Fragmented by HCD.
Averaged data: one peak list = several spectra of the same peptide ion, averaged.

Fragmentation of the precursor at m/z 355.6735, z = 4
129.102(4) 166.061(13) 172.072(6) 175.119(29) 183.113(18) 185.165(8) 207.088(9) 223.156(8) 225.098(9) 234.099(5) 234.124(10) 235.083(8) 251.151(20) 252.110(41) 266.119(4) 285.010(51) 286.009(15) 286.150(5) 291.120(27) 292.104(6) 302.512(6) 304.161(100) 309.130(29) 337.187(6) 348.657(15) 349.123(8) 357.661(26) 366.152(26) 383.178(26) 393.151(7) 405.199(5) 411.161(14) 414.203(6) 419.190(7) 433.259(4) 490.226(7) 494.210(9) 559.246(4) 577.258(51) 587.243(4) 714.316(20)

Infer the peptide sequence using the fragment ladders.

The neutral mass calculated from the precursor m/z 355.6735 and charge 4+ is 1418.665 Da.

y ions in order from the C-terminus, measured from water plus a proton (19.018):
y1 175.119: +156.101 = R
y2 304.161: +129.042 = E
y3 419.190: +115.029 = D
y4 490.226: +71.036 = A
y5 577.258: +87.032 = S
y6 714.316: +137.058 = H
Last y ion to MH+: 705.36 = a stretch of undetermined residues

The b series goes from the N-terminus, and its starting value is a proton (1.007):
b2 252.110: +251.103 = tentatively H + N, order unknown
b3 309.130: +57.020 = G
b4 366.152: +57.022 = G
b5 494.210: +128.058 = Q

From b 494.210, y 714.316 and the neutral mass: 212.15 = tentatively L/I + V, order unknown

The steps fix [251.103 Da]GGQ[212.15 Da]HSADER, where a mass stands for residues that they leave open.

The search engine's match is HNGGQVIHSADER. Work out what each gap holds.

- HN: calculated 251.102, observed 251.103
- VI: calculated 212.152, observed 212.15
The peptide's calculated mass is 1418.665 Da.

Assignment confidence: confident, 99%
Ions assigned: internal-NG (172.07), y1 (175.12), internal-HS-H2O (207.09), internal-IH-CO (223.16), internal-HS (225.10), b2-H2O (234.10), b2-NH3 (235.08), internal-IH (251.15), b2 (252.11), y2-H2O (286.15), b3-H2O (291.12), b3-NH3 (292.10), y2 (304.16), b3 (309.13), y6-H2O²⁺ (348.66), b4-NH3 (349.12), y6²⁺ (357.66), b4 (366.15), y7-H2O²⁺ (405.20), internal-HSAD (411.16), y7²⁺ (414.20), y3 (419.19), y4 (490.23), b5 (494.21), y5-H2O (559.25), y5 (577.26), y6 (714.32)